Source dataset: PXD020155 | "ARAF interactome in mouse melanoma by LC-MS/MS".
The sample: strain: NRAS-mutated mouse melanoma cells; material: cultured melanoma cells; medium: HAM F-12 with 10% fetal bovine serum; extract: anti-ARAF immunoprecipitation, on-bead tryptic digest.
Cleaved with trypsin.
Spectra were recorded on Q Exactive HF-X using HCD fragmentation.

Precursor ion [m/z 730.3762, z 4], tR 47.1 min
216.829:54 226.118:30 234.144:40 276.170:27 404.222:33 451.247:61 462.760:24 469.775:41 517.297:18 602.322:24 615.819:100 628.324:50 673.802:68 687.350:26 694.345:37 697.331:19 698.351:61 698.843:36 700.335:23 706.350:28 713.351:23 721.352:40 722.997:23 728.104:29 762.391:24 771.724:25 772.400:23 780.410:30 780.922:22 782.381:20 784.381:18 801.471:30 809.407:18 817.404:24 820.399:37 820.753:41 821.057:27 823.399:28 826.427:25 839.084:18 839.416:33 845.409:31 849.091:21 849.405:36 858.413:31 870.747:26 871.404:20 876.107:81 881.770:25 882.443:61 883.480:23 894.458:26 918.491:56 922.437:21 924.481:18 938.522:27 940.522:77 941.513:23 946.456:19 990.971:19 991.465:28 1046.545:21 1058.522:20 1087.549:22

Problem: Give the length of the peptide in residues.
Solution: Its length is 24 residues.

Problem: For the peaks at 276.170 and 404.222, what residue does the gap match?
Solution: With a residue mass of 128.059, glutamine (Q) matches the gap of 128.052.

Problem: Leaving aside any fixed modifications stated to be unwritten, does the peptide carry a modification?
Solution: No modification to report.

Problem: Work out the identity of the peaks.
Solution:
| m/z | ion |
|---|---|
| 234.144 | y2 +SK |
| 801.471 | y7 |
| 469.775 | y8++ +H |
| 894.458 | y15++ |
| 771.724 | y19+++ |
| 839.084 | y21+++ +SD |
| 881.770 | y22+++ +Q |
| 924.481 | y23+++ +K |
| 276.170 | b2 +FK |
| 404.222 | b3 +Q |
| 871.404 | b7 |
| 698.843 | b11++ |
| 922.437 | b15++ |
| 990.971 | b16++ +H |
| 782.381 | b19+++ +HIN |
| 820.399 | b20+++ +N |
| 839.416 | y21+++ 13C |
| 991.465 | b16++ 13C |

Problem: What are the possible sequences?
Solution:
#1 FKQSDHQFLHQSNVFHHINNILSK (99%)

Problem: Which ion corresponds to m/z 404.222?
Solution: m/z 404.222: b3, the first 3 residues (FKQ), charge 1+.

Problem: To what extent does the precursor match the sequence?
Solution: Expected m/z 730.3757; deviation +0.7 ppm.